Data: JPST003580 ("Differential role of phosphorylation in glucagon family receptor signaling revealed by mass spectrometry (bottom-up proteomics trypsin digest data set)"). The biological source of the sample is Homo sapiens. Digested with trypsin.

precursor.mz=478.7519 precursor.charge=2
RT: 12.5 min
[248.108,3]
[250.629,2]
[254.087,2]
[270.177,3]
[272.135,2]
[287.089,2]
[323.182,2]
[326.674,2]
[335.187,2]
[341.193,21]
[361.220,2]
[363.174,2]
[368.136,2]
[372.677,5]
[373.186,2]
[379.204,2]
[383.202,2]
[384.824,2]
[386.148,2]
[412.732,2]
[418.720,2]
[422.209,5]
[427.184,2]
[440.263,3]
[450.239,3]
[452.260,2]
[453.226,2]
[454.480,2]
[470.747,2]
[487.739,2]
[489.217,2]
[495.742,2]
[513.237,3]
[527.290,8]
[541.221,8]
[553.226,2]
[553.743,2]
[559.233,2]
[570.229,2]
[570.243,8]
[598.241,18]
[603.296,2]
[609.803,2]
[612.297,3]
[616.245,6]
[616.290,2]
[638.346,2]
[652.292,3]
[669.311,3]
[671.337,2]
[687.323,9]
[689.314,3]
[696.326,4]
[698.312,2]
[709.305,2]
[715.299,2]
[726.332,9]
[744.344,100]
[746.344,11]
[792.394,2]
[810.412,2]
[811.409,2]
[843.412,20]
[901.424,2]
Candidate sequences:
1. IVGC[Carbamidomethyl]SVH[Carbamidomethyl]K (prob. 75%)
Precursor neutral mass: 955.489 Da
Matched peaks: y2 at 341.19, y3 at 440.26, y4 at 527.29, y5 at 687.32, y6 at 744.34, y6++ at 372.68, y7 at 843.41, y7++ at 422.21, b3 at 270.18, y2-H2O at 323.18, y5-H2O at 669.31, y6-H2O at 726.33, internal C[Carbamidomethyl]SVH[Carbamidomethyl] at 541.22